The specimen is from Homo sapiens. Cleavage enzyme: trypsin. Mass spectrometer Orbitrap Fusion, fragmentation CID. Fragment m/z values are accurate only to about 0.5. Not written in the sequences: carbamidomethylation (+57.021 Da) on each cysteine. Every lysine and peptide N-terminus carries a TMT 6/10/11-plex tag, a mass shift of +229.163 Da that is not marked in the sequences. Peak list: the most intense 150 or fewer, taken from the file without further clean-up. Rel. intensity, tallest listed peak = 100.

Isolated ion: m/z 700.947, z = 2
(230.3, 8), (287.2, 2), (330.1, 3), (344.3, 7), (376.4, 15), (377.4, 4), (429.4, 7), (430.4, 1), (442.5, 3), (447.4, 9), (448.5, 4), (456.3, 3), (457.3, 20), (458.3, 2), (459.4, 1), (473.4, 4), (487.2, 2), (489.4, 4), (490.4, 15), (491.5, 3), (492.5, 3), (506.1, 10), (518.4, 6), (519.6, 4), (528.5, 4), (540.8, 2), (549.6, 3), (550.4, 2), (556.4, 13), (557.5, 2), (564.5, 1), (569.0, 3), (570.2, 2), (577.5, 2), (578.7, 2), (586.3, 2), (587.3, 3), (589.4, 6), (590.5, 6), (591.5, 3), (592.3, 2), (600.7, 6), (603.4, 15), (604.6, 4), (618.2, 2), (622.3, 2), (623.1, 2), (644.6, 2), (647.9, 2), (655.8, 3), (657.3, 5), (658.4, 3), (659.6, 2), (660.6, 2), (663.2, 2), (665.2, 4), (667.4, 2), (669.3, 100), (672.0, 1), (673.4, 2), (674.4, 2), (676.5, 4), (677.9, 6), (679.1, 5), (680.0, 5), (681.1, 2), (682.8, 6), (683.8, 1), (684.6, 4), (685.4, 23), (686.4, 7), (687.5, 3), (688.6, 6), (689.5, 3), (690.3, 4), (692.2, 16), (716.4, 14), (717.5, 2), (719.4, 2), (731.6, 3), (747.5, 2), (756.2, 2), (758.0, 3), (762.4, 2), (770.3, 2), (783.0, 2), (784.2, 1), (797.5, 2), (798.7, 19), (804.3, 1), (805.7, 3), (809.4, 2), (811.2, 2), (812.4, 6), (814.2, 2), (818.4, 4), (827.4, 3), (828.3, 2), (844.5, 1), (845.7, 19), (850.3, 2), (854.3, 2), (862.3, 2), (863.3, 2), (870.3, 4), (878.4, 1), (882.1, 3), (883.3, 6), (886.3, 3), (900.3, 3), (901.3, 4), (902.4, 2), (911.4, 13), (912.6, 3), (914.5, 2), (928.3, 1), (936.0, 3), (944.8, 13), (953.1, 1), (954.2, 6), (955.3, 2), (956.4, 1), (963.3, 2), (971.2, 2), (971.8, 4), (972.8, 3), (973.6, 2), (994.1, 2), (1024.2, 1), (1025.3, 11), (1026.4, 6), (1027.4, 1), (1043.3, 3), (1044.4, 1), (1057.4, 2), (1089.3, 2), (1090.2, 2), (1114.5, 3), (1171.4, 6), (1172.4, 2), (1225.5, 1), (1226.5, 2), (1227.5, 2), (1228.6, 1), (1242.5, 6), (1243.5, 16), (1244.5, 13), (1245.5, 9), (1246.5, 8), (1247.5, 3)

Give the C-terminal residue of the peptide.
Lysine, symbol K.

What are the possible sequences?
GGLVEIINK
Confidence: near certain

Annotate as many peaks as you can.
376.4 is y(1); 490.4 is y(2); 603.4 is y(3); 716.4 is y(4); 845.7 is y(5); 944.8 is y(6); 344.3 is b(2); 457.3 is b(3); 556.4 is b(4); 685.4 is b(5); 798.7 is b(6); 911.4 is b(7); 667.4 is b(5)-H2O; 429.4 is a(3); 692.2 is precursor-H2O²⁺; 377.4 is y(1)+i; 458.3 is b(3)+i; 491.5 is y(2)+i; 557.5 is b(4)+i; 604.6 is y(3)+i; 686.4 is b(5)+i; 717.5 is y(4)+i; 912.6 is b(7)+i

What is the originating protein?
AT-rich interactive domain-containing protein 3B (ARID3B, Q8IVW6), residues 260 to 268.

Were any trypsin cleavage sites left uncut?
There are none.

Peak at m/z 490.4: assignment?
The ion at m/z 490.4 is y(2), corresponding to the last 2 residues (NK), charge 1+.